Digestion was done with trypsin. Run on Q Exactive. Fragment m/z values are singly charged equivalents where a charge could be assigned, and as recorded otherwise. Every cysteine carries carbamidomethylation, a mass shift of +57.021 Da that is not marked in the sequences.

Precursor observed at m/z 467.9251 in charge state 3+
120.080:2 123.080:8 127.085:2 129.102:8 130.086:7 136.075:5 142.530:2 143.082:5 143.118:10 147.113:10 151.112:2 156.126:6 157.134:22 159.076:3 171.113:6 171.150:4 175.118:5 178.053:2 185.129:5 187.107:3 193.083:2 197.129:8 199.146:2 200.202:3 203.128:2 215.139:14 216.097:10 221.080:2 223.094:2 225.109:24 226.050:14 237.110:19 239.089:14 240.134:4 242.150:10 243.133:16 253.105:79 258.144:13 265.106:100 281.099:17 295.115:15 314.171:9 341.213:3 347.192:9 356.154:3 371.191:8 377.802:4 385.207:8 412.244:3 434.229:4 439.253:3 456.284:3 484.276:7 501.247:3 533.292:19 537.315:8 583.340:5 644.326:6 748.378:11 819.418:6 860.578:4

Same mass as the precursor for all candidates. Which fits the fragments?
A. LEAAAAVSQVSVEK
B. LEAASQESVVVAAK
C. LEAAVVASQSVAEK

Pick C, LEAAVVASQSVAEK. How many b and y ions match? 4 for A, 4 for B and 10 for C.

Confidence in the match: secure, 99%
Peak annotations:
* 129.102 = y1-H2O
* 130.086 = y1-NH3
* 147.113 = y1
* 215.139 = a2
* 242.150 = int. AAV
* 243.133 = b2
* 258.144 = y2-H2O
* 314.171 = b3
* 347.192 = y3
* 371.191 = int. EAAV
* 385.207 = b4
* 456.284 = a5
* 484.276 = b5
* 533.292 = y5
* 583.340 = b6
* 644.326 = y6-NH3
* 748.378 = y7
* 819.418 = y8